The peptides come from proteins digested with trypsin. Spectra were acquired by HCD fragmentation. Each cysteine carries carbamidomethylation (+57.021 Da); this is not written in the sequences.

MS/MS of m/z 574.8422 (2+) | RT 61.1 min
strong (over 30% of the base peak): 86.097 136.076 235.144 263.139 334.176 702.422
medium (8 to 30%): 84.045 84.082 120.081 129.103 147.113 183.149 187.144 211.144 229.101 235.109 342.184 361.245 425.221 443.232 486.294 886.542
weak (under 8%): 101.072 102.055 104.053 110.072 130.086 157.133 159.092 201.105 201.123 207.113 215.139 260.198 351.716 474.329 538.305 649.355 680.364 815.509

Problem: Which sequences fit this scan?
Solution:
- VYALPMLTIK 0.99

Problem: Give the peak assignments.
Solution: 84.082 Imm-K-17, 86.097 Imm-L/I, 104.053 Imm-M, 129.103 y1-18, 130.086 y1-17, 136.076 Imm-Y, 147.113 y1, 183.149 int. LP-28, 187.144 int. LT-28, 201.105 int. PM-28, 207.113 int. YA-28, 211.144 int. LP, 215.139 int. LT, 229.101 int. PM, 235.109 int. YA, 235.144 a2, 260.198 y2, 263.139 b2, 334.176 b3, 342.184 int. LPM, 351.716 y6(2+), 361.245 y3, 443.232 int. PMLT, 474.329 y4, 702.422 y6, 815.509 y7, 886.542 y8

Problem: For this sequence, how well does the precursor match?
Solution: The calculated value is m/z 574.8410, and the resulting error is +2.0 ppm.

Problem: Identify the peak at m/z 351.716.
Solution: m/z 351.716 is due to y6(2+), that is, the last 6 residues (PMLTIK), charge 2+.